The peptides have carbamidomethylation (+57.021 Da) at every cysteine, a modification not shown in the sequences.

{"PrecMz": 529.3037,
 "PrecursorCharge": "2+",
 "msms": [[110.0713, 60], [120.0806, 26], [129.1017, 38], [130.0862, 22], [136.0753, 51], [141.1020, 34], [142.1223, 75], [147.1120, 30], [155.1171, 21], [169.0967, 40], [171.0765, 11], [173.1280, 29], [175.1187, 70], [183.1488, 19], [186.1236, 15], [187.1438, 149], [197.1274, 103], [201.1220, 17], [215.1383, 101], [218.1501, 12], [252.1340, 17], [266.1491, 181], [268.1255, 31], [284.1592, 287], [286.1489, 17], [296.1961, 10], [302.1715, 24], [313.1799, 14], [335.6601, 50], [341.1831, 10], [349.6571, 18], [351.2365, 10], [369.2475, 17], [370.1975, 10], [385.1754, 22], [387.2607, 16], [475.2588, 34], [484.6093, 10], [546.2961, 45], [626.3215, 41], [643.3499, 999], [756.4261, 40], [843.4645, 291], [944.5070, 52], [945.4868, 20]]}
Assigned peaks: 175.1187 = y1+ +R, 475.2588 = y4+ +TAQ, 546.2961 = y5+ +A, 643.3499 = y6+ +P, 756.4261 = y7+ +L, 843.4645 = y8+ +S, 944.5070 = y9+ +T, 215.1383 = b2+ +IT, 302.1715 = b3+ +S, 286.1489 = y2-NH3+, 626.3215 = y6-NH3+, 313.1799 = y6-H2O++, 197.1274 = b2-H2O+, 284.1592 = b3-H2O+, 187.1438 = a2+, 141.1020 = internal PA-CO, 169.0967 = internal PA, 173.1280 = internal SL-CO, 201.1220 = internal SL, 341.1831 = internal PATA
Leading candidate: ITSLPATAQR, probability 99%
Modifications: none | Monoisotopic mass: 1056.5928 Da | Error: +0.1 ppm | Matched intensity: 75% | Residues whose order the peaks leave open: T7-Q9

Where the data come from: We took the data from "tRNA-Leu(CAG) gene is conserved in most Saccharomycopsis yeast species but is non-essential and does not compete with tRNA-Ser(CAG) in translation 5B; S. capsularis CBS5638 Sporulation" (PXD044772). Taxon: Saccharomycopsis capsularis. Recorded for this sample: strain: CBS5638; material: cells; treatment: sporulation; time: 24 days; medium: YM agar. Proteins were subjected to digestion with trypsin. Note that the instrument was Q Exactive. Processing: isotope clusters collapsed and converted to charge 1; other peaks left as measured.